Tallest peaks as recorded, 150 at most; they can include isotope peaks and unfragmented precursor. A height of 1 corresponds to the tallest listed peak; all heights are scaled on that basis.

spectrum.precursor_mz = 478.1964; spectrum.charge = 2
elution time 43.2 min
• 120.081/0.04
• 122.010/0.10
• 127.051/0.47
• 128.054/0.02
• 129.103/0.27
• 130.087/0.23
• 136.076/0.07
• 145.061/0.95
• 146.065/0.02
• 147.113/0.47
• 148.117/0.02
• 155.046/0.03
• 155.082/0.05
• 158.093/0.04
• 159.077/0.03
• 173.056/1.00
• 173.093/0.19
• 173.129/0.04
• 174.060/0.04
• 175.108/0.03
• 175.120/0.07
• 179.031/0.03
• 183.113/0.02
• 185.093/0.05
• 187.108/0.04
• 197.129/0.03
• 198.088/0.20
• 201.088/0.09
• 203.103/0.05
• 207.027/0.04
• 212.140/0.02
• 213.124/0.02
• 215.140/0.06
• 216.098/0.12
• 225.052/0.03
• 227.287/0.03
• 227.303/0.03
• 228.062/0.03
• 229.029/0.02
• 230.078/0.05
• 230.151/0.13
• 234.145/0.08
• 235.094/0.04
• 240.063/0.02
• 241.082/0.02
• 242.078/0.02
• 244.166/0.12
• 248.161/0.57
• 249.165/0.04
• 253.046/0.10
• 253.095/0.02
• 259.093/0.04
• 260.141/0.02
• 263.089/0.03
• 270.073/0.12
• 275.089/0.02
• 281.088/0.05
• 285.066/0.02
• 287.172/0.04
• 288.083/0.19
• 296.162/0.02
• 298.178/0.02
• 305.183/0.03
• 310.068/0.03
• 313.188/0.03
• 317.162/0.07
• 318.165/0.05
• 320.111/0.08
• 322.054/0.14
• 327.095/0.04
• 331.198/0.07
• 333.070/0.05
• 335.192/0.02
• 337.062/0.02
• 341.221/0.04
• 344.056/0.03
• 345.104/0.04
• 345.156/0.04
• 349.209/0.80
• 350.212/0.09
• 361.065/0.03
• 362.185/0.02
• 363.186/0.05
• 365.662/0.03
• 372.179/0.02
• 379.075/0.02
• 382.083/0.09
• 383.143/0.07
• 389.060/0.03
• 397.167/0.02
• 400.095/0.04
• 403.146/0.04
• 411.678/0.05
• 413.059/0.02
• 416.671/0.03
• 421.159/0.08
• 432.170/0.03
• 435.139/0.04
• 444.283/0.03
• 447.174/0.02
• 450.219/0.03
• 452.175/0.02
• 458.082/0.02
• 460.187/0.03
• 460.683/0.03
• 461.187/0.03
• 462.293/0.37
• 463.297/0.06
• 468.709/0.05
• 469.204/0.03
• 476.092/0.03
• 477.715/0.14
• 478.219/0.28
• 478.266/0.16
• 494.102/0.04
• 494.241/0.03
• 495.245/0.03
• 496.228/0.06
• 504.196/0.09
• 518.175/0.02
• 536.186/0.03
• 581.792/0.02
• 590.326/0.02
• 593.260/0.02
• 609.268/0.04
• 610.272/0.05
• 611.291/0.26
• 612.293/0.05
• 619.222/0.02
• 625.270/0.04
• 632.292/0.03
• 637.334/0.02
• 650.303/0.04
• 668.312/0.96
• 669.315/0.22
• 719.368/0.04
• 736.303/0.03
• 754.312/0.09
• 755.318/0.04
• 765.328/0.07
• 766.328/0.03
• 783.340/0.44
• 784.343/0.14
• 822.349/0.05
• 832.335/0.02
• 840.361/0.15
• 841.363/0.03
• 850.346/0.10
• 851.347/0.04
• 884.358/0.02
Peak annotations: y1-H2O = 129.103; y1-NH3 = 130.087; a2 = 145.061; a2 isotope = 146.065; y1 = 147.113; y1 isotope = 148.117; b2-H2O = 155.046; b2 = 173.056; b2 isotope = 174.060; internal TT-CO = 175.108; internal GC(mmts)-CO = 179.031; internal TT-H2O = 185.093; internal IT-H2O = 197.129; internal TT = 203.103; internal GC(mmts) = 207.027; internal IT = 215.140; internal GDG = 230.078; y2-H2O = 230.151; internal C(mmts)I-CO = 235.094; y2 = 248.161; y2 isotope = 249.165; internal C(mmts)I = 263.089; b3-H2O = 270.073; b3 = 288.083; internal GC(mmts)I = 320.111; internal DGC(mmts) = 322.054; b4-H2O = 327.095; y3-H2O = 331.198; b4 = 345.104; y3 = 349.209; y3 isotope = 350.212; internal GDGC(mmts) = 379.075; y8-H2O²⁺ = 411.678; internal GC(mmts)IT = 421.159; internal DGC(mmts)I = 435.139; y4-H2O = 444.283; y4 = 462.293; y4 isotope = 463.297; b5-H2O = 476.092; b5 = 494.102; y5 = 611.291; y5 isotope = 612.293; y6-H2O = 650.303; y6 = 668.312; y6 isotope = 669.315; y7-H2O = 765.328; y7-H2O isotope = 766.328; y7 = 783.340; y7 isotope = 784.343; y8-H2O = 822.349; y8 = 840.361; y8 isotope = 841.363
Top candidate: DGDGC(mmts)ITTK (confidence 0.99)
Chemical formula: C36H62N10O16S2; Theoretical neutral mass: 954.3787 Da; Precursor mass error: -0.4 ppm; Bonds covered: 8 of 8; Precursor neutral mass: 954.378 Da; Stretches of unproven order: none

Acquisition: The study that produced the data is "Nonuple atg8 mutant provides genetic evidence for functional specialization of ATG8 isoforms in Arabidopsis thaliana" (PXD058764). Species sampled: Arabidopsis thaliana. The sample: strain: Col-0; material: seedlings, 7-day-old; extract: streptavidin pull-down of biotinylated proteins, on-bead trypsin digest. The protein sample was treated with trypsin for digestion. Mass spectrometer: Orbitrap Exploris 480. Fragmentation method: HCD.